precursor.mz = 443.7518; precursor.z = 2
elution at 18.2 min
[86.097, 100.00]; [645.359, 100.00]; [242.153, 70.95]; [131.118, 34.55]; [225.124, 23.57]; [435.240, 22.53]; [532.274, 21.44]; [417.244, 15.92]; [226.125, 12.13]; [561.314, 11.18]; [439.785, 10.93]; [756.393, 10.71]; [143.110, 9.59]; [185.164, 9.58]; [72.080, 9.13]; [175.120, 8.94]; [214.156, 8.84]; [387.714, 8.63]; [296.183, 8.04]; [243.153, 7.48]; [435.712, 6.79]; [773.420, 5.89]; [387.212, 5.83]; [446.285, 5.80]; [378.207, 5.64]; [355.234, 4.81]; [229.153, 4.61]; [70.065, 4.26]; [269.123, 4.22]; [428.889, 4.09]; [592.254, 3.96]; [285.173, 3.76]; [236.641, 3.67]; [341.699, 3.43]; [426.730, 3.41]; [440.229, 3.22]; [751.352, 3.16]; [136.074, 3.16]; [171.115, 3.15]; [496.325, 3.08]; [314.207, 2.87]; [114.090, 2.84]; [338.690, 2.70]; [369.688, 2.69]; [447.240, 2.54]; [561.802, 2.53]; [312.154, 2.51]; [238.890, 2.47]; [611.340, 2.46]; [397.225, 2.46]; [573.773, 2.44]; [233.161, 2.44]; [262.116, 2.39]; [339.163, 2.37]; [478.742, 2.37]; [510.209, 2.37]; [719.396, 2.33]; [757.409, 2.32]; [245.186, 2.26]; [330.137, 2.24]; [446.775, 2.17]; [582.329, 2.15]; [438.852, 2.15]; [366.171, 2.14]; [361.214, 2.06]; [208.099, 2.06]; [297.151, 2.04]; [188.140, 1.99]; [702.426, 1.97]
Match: LQLDIER
Probability: 99%
Alternatives: n/a
Mods: none
Molecular formula: C38H67N11O13
Theoretical neutral mass: 885.4920 Da
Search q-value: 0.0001
Protein's organism: Methylotuvimicrobium alcaliphilum
Peak labels:
y1 +R 175.120
y3 +IE 417.244
y4 +D 532.274
y5 +L 645.359
y6 +Q 773.420
y6^2+ 387.212
b2 +LQ 242.153
b3 +L 355.234
y6-17 756.393
y6-18^2+ 378.207
b2-17 225.124
a2 214.156
p-17^2+ 435.240
imm. L/I 86.097

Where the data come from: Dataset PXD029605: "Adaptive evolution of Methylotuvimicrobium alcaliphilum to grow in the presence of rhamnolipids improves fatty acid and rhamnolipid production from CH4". Species sampled: Methylotuvimicrobium alcaliphilum 20Z. Sample conditions: material: cells; medium: Pi medium with methane. The digesting enzyme was trypsin. Source instrument: 6550 iFunnel Q-TOF LC/MS.